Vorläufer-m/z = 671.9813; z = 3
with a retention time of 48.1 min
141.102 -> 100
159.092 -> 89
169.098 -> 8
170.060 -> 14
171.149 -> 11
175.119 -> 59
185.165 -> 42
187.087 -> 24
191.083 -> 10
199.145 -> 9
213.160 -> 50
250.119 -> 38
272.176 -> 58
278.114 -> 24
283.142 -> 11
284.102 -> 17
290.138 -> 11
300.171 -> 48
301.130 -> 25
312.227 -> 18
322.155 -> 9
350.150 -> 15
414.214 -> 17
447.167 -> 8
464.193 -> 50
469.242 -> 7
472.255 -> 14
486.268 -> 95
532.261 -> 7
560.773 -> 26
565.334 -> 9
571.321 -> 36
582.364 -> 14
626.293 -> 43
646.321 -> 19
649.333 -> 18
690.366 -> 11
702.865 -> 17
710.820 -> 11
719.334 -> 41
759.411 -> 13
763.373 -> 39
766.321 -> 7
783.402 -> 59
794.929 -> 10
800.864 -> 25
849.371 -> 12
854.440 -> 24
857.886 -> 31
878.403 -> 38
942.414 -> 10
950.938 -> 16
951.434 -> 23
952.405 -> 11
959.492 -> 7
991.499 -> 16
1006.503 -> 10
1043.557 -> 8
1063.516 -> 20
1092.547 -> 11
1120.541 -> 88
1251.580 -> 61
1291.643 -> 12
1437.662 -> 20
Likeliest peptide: IWNYWMGGKDNYPVDR [99%]
Modifications: none
Formula: C93H128N24O25S
Theoretical neutral mass: 2012.9203 Da
Precursor mass error: +0.9 ppm
Cleavages seen: 12 of 15
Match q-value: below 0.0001
From protein: S-adenosyl methyltransferase (FRAAL5458, Q0REL7)
Order not shown by the fragments: W5-M6, P13-D15
Identified fragments: 159.092 immonium W | 175.119 y(1) | 250.119 int. NY-CO | 272.176 a(2) | 278.114 int. NY | 300.171 b(2) | 301.130 int. WN | 322.155 int. YW-CO | 350.150 int. YW | 414.214 b(3) | 464.193 int. WNY | 469.242 y(4)-NH3 | 486.268 y(4) | 532.261 y(9)++ | 560.773 y(10)++ | 626.293 b(10)++ | 649.333 y(5) | 710.820 y(12)-NH3++ | 719.334 y(12)++ | 763.373 y(6) | 800.864 y(13)++ | 849.371 y(14)-NH3++ | 857.886 y(14)++ | 878.403 y(7) | 942.414 y(15)-NH3++ | 950.938 y(15)++ | 951.434 b(7) | 1006.503 y(8) | 1063.516 y(9) | 1120.541 y(10) | 1251.580 b(10) | 1437.662 y(12)

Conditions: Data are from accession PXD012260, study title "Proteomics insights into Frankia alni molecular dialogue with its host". Biological source: Frankia alni ACN14a. Proteolysis was carried out with trypsin. These spectra were measured on Q Exactive.